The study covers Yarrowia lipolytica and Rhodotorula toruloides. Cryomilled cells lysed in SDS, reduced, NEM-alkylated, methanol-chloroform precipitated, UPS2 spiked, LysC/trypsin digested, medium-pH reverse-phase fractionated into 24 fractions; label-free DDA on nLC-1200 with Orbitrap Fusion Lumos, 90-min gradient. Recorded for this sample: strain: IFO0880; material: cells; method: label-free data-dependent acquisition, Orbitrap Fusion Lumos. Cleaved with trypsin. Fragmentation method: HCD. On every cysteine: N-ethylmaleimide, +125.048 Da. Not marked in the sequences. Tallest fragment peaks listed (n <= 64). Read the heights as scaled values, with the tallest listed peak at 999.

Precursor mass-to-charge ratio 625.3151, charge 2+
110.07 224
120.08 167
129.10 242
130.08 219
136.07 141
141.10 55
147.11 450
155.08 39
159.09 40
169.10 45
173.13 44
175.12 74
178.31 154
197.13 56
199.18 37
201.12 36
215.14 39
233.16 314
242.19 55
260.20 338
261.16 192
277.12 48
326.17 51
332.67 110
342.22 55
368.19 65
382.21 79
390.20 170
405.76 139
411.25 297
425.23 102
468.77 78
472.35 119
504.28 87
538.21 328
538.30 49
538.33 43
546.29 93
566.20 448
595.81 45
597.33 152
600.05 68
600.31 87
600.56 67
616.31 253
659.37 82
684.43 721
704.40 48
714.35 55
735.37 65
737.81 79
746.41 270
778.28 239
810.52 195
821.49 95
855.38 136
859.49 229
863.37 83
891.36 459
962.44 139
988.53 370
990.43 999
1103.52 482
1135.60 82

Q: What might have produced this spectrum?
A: [Gln->pyro-Glu]-QMADHPDLVIK - very high, 99%

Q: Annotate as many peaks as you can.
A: y1 at 147.11 | y2 at 260.20 | y4 at 472.35 | y6 at 684.43 | y7 at 821.49 | y7(2+) at 411.25 | y9(2+) at 504.28 | b5 at 566.20 | b7 at 778.28 | b8 at 891.36 | b9 at 990.43 | b10 at 1103.52 | y1-H2O at 129.10 | y1-NH3 at 130.08 | y2-H2O at 242.19 | a5 at 538.21 | a8 at 863.37 | a9 at 962.44 | precursor-H2O(2+) at 616.31 | int(PDL) at 326.17 | imm. H at 110.07

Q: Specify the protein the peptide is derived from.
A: RHTO0S28e00452g1_1 (RHTO0S_28e00452g, A0A061BNK2, Rhodotorula toruloides), residues 757 to 767 (other genes whose proteins hold it: 3).

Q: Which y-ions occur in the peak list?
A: y1, y2, y4, y6, y7 and y9.